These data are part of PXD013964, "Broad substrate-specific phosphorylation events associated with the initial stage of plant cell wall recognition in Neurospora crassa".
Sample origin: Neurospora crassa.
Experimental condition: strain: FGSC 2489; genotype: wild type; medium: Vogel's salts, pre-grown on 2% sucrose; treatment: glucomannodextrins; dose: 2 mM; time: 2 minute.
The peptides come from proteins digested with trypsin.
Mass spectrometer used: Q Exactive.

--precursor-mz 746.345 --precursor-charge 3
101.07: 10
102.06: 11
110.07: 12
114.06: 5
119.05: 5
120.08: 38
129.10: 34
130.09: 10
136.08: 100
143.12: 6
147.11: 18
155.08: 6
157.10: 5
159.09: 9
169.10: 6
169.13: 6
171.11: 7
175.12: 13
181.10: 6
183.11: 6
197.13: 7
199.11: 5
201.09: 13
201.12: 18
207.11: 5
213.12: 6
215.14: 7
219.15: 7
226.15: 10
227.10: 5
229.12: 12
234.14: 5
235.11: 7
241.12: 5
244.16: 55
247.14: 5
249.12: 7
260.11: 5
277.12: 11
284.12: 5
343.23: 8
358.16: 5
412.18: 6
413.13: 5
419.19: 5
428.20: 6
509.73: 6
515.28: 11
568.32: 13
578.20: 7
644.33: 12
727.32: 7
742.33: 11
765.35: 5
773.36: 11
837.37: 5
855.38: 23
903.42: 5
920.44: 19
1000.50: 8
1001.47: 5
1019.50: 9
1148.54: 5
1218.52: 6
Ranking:
1. (ac)-ASDKPADQYAEVFEEGDVPK [99%]
Modifications: acetylation on the N-terminus
Formula: C98H145N23O37
Bonds covered: 14 of 19
Protein: Pyruvate carboxylase (suc, Q7SHV6)
Neutral mass: 2236.013 Da
Order not shown by the fragments: D3-D7, G16-D17
Fragment ions: 101.07 [imm(Q)], 102.06 [imm(E)], 114.06 [b1], 120.08 [imm(F)], 129.10 [y1-H2O], 130.09 [y1-NH3], 136.08 [imm(Y)], 147.11 [y1], 169.10 [internal PA], 169.13 [internal VP-CO], 197.13 [internal VP], 201.09 [b2], 201.12 [internal EV-CO], 207.11 [internal YA-CO], 219.15 [internal VF-CO], 226.15 [y2-H2O], 229.12 [internal EV], 235.11 [internal YA], 244.16 [y2], 247.14 [internal VF], 249.12 [internal FE-CO], 277.12 [internal FE], 284.12 [internal PAD], 343.23 [y3], 412.18 [internal PADQ], 419.19 [b8-H2O++], 428.20 [b8++], 509.73 [b9++], 515.28 [y5], 644.33 [y6], 727.32 [b7], 773.36 [y7], 837.37 [b8-H2O], 855.38 [b8], 903.42 [y8-NH3], 920.44 [y8], 1019.50 [y9], 1148.54 [y10], 1218.52 [b11]